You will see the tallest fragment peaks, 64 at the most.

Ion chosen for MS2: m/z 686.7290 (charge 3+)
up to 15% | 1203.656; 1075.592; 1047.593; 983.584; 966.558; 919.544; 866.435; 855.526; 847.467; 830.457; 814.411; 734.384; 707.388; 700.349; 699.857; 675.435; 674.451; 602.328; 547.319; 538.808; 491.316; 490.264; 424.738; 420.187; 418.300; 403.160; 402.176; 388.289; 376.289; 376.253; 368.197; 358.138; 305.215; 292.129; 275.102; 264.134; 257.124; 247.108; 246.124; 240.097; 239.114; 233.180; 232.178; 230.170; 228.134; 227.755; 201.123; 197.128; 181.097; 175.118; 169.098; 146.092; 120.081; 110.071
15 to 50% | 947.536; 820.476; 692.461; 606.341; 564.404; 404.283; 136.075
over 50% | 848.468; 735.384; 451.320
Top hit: [TMTpro]-VSDELVQQYQIK[TMTpro] [near certain, 99%]
Calculated monoisotopic mass: 2057.1654 Da; Precursor mass error: -0.1 ppm; Explained intensity: 77%; Cleavages seen: 11 of 11; Protein: Mediator of RNA polymerase II transcription subunit 13 (MED13, Q9UHV7); Protein's organism: Homo sapiens
Interpreted peaks:
* 735.384 = b(4)
* 848.468 = b(5)
* 451.320 = y(1)
* 564.404 = y(2)
* 947.536 = b(6)
* 136.075 = Imm-Y
* 606.341 = b(3)
* 692.461 = y(3)
* 820.476 = a(5)
* 404.283 = b(1)
* 855.526 = y(4)
* 675.435 = y(3)-NH3
* 305.215 = intact tag
* 228.134 = internal-VQ
* 292.129 = internal-QY
* 1075.592 = b(7)
* 257.124 = internal-QQ
* 707.388 = a(4)
* 376.289 = a(1)
* 491.316 = b(2)
* 420.187 = internal-QQY
* 966.558 = y(5)-NH3
* 919.544 = a(6)
* 674.451 = y(3)-H2O
* 983.584 = y(5)
* 264.134 = internal-QY-CO
* 830.457 = b(5)-H2O
* 1047.593 = a(7)
* 1203.656 = b(8)

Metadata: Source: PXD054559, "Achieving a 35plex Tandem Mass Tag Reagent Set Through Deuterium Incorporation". The sample comes from Homo sapiens. Sample conditions: material: cells. For digestion, trypsin was used. Fragmentation method: HCD.